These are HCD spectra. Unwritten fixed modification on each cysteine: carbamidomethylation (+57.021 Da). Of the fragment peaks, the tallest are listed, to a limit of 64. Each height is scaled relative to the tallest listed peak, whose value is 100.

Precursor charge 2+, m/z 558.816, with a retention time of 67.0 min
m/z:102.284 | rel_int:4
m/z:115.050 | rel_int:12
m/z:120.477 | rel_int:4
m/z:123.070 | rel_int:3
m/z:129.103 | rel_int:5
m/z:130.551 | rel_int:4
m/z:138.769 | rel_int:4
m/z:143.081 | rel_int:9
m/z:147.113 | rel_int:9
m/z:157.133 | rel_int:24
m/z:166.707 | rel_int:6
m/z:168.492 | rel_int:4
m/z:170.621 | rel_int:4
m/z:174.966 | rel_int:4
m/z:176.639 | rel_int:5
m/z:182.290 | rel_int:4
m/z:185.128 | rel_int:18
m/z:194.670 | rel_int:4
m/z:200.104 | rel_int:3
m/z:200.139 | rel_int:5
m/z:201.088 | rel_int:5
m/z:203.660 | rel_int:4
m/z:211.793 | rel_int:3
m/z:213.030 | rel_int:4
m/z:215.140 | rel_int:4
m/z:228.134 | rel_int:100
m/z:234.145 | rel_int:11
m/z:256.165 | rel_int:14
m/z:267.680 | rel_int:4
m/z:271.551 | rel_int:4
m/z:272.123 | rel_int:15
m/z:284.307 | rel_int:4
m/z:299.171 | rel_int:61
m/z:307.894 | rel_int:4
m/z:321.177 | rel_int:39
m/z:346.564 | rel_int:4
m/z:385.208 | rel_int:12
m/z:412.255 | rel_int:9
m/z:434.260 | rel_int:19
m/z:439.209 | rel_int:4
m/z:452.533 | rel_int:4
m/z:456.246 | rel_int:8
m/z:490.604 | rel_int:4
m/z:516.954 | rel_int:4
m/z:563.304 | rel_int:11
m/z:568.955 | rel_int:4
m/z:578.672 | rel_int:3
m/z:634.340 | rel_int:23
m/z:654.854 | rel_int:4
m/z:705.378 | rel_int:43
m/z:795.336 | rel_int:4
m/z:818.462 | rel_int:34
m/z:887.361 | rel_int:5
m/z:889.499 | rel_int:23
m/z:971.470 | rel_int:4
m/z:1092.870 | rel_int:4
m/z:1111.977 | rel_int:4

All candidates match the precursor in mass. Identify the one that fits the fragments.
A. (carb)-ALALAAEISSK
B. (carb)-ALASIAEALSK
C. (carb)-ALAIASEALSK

Option A. A count of matched b and y ions gives 13 for A, 7 for B and 10 for C.

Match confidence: 99%
Identified fragments: 115.050 is b_1, 129.103 is y_1-18, 143.081 is int AA, 147.113 is y_1, 157.133 is int LA-28, 185.128 is int LA, 200.139 is a_2, 201.088 is int AE, 228.134 is b_2, 234.145 is y_2, 256.165 is int ALA, 272.123 is int AAE, 299.171 is b_3, 321.177 is y_3, 385.208 is int LAAE, 412.255 is b_4, 434.260 is y_4, 563.304 is y_5, 634.340 is y_6, 705.378 is y_7, 818.462 is y_8, 889.499 is y_9